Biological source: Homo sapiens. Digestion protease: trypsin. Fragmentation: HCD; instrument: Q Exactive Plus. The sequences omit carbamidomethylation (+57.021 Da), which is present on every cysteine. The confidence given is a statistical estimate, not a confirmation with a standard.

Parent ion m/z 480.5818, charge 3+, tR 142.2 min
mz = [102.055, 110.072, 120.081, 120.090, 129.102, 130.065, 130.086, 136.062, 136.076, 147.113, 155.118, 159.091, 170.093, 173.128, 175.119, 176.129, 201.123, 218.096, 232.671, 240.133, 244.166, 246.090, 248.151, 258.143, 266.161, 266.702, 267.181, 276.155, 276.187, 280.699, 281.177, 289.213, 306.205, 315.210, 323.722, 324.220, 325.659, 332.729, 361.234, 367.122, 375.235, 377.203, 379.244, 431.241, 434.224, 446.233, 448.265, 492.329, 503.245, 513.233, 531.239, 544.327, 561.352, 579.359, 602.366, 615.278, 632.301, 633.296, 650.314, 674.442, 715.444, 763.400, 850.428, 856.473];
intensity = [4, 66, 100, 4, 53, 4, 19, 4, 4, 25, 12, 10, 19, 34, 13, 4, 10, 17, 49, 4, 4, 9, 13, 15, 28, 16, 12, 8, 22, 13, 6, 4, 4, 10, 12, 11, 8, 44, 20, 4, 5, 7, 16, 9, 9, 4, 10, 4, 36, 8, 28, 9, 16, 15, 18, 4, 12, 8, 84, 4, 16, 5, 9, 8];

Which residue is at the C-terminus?
Lysine, written K.

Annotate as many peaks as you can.
147.113  y1
276.155  y2
377.203  y3
434.224  y4
266.161  b2
379.244  b3
492.329  b4
579.359  b5
129.102  y1-H2O
130.086  y1-NH3
258.143  y2-H2O
503.245  y5-H3PO4
650.314  y6-H3PO4
325.659  y6-H3PO4²⁺
763.400  y7-H3PO4
850.428  y8-H3PO4
248.151  b2-H2O
361.234  b3-H2O
561.352  b5-H2O
281.177  b5-H2O²⁺
173.128  internal IS-CO
201.123  internal IS
102.055  immonium E
110.072  immonium H
120.081  immonium F

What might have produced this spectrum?
HKIISIFS[Phospho]GTEK
Estimated probability: 99%
Lower-ranked matches: none close

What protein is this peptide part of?
Serine/threonine-protein kinase PAK 2 (PAK2, Q13177), residues 51 to 62.